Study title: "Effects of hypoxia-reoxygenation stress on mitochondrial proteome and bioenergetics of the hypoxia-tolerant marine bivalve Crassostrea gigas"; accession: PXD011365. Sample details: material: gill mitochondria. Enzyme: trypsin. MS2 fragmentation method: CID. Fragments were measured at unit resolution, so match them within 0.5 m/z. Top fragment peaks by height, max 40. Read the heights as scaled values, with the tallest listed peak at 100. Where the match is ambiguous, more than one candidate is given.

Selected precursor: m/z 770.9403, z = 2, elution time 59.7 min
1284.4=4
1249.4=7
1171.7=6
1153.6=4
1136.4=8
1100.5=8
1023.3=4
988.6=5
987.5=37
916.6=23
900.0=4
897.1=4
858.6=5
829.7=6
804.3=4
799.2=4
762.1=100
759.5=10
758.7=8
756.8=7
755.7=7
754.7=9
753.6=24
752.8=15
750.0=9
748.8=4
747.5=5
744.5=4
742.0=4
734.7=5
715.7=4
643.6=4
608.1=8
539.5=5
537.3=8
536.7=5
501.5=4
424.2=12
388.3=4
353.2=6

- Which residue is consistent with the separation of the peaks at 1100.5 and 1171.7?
  Taking the difference yields 71.2, in agreement with alanine (A), residue mass 71.0.

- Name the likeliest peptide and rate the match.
  1. QQLAIASAQELLQK | 99%

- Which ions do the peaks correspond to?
  353.2 [b3-NH3] | 388.3 [y3] | 424.2 [b4-NH3] | 501.5 [y4] | 537.3 [b5-NH3] | 758.7 [y6] | 762.1 [prec-H2O++] | 829.7 [y7] | 916.6 [y8] | 987.5 [y9] | 988.6 [y9 13C] | 1100.5 [y10] | 1171.7 [y11]